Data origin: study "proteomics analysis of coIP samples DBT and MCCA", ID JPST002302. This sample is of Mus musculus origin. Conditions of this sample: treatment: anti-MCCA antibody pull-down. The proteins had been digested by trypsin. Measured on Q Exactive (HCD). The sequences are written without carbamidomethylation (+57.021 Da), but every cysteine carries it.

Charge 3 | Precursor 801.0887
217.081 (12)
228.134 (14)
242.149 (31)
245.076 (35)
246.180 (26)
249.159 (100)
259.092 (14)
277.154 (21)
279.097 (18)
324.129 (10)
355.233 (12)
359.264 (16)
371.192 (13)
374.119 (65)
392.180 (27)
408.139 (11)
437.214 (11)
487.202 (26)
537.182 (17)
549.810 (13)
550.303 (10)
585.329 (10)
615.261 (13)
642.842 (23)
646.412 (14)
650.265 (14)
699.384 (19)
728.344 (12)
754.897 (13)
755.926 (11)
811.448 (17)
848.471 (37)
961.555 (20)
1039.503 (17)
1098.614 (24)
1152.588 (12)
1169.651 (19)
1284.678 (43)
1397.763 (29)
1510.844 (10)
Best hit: LYDEEIQILN[Deamidated]AHISDTSVIVK [confident, 99%]
Mods: deamidation on N10 | Monoisotopic mass: 2400.2424 Da | Precursor mass error: +0.8 ppm | Share of listed intensity explained: 89% | Cleavages seen: 13 of 20 | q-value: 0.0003 | Order not fixed by the main ion series: L1-Y2, I6-Q7, S14-D15, T16-V18, V20-K21
Annotation: 217.081: int DT, 242.149: int IQ, 245.076: int DE, 246.180: y2, 249.159: a2, 259.092: int EE, 277.154: b2, 279.097: int YD, 324.129: int N[Deamidated]AH, 355.233: int IQI, 359.264: y3, 371.192: int EIQ, 374.119: int DEE, 392.180: b3, 408.139: int YDE, 437.214: int LN[Deamidated]AH, 487.202: int DEEI, 537.182: int YDEE, 549.810: y10(2+), 585.329: y11(2+), 642.842: y12(2+), 646.412: y6, 650.265: b5, 699.384: y13(2+), 755.926: y14(2+), 811.448: y15-17(2+), 848.471: y8, 961.555: y9, 1098.614: y10, 1169.651: y11, 1284.678: y12, 1397.763: y13, 1510.844: y14